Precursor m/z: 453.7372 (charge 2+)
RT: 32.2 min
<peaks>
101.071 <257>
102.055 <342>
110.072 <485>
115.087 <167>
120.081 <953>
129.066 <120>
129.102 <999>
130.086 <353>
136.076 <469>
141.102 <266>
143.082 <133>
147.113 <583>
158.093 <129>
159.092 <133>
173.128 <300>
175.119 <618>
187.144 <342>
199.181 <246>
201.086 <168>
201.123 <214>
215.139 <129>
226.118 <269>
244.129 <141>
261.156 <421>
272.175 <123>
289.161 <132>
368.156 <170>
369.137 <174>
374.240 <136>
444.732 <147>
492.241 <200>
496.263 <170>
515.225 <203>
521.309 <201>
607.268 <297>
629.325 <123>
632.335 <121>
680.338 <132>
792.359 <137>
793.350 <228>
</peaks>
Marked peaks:
y1 +K 147.11
y2 +N 261.16
y3 +L 374.24
y4 +F 521.31
y1-H2O 129.10
y1-NH3 130.09
y2-NH3 244.13
y5-H2O 632.34
b4-H2O 368.16
b4-NH3 369.14
b5-H2O 515.23
a1 101.07
a2 158.09
parent-H2O 2+ 444.73
imm(E) 102.06
imm(F) 120.08
Rank 1: QGAEFLNK
Reliability: secure
Not ruled out: none in contention
Modifications: none | Chemical formula: C40H63N11O13 | Calculated monoisotopic mass: 905.4607 Da | Cleavages seen: 4 of 7 | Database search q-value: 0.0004 | From protein: LD24014p (Wdr33, Q9VNG2) | Location: 601-608 | Residues whose order the peaks leave open: Q1-E4

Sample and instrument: Organism of origin: Drosophila melanogaster. The proteins were cleaved with trypsin. Spectra were acquired by HCD fragmentation; the instrument was Q Exactive.